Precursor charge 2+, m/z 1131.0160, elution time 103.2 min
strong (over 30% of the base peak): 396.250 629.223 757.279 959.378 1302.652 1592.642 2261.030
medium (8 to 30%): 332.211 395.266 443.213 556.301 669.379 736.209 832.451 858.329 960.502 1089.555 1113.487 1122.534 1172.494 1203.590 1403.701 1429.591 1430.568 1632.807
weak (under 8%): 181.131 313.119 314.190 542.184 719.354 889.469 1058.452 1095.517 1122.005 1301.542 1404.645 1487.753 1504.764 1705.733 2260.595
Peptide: IAEELIYGAENVTTGASNDFM[Oxidation] (confidence 99%)
Molecular formula: C97H149N23O37S | Backbone bonds with an ion: 14 of 20 | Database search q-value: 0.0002 | Peptide ends: one end was not made by the enzyme | Residues the ladder does not order: I1-E4, G15-A16, N18-D19, F20-M21
Fragment matches:
313.119 → y2
443.213 → b4
542.184 → y4
556.301 → b5
629.223 → y5
669.379 → b6
757.279 → y7
832.451 → b7
858.329 → y8
889.469 → b8
959.378 → y9
960.502 → b9
1058.452 → y10
1089.555 → b10
1122.005 → precursor-18(2+)
1172.494 → y11
1203.590 → b11
1301.542 → y12
1302.652 → b12
1403.701 → b13
1429.591 → y14
1487.753 → b14-17
1504.764 → b14
1592.642 → y15
1632.807 → b16
1705.733 → y16
2261.030 → precursor

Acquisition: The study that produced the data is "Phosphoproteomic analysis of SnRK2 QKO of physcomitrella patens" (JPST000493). Recorded for this sample: organism: Physcomitrella patens. Digestion enzyme: trypsin. The mass spectrometer was TripleTOF 5600.